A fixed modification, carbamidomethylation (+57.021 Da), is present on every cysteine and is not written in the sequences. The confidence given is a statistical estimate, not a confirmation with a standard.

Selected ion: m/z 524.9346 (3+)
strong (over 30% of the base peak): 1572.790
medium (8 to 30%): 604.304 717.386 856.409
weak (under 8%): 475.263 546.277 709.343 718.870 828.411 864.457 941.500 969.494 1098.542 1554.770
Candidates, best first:
1. HGK(hib)HYFIEVNSR (long shot, 35%)
2. something else (likely, 65%)
Fragment matches: 1572.790 [precursor] | 717.386 [y6] | 604.304 [y5] | 856.409 [b6] | 864.457 [y7] | 709.343 [b5] | 546.277 [b4] | 1098.542 [b8] | 828.411 [a6] | 475.263 [y4] | 969.494 [b7] | 941.500 [a7]

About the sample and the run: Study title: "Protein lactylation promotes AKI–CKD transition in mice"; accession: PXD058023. The sample was sourced from Mus musculus. The sample: material: kidney. Cleavage enzyme: trypsin. Instrument: timsTOF Pro. Note that fragments of known charge are reported as if singly charged.